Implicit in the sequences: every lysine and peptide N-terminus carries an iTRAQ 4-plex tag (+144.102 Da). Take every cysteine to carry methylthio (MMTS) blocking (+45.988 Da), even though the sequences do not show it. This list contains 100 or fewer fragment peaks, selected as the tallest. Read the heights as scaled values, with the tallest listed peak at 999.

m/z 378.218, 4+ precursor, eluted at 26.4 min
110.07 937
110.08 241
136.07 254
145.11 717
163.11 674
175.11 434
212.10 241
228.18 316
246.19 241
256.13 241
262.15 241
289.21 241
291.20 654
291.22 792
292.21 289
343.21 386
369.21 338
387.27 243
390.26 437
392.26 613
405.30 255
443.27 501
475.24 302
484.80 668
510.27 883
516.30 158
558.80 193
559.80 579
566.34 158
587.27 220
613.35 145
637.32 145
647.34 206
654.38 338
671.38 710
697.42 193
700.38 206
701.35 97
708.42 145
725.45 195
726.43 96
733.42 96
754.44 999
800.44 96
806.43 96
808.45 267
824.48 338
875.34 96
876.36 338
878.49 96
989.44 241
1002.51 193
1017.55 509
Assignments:
* 291.22 = y1 +K
* 392.26 = y2 +T
* 443.27 = b3 +IAN
* 671.38 = b5 +LD
* 808.45 = b6 +H
* 510.27 = b8 2+ +PN
* 559.80 = b9 2+ +V
* 343.21 = y5-NH3 2+
* 1002.51 = b8-NH3
Sequence: IANLDHPNVTK
Estimated confidence: 0.98
Formula: C61[13C]6H112N18[15N]2O19; Calculated monoisotopic mass: 1508.8555 Da; Explained intensity: 27%; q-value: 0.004; Precursor neutral mass: 1508.843 Da; Order not fixed by the main ion series: I1-N3, L4-D5, P7-N8

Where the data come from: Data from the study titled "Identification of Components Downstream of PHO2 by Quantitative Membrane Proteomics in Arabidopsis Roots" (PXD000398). Sample source (organism): Arabidopsis thaliana. Experimental condition: material: root; fraction: SCX fraction 48. The digestion used trypsin. Instrument for these spectra: TripleTOF 5600.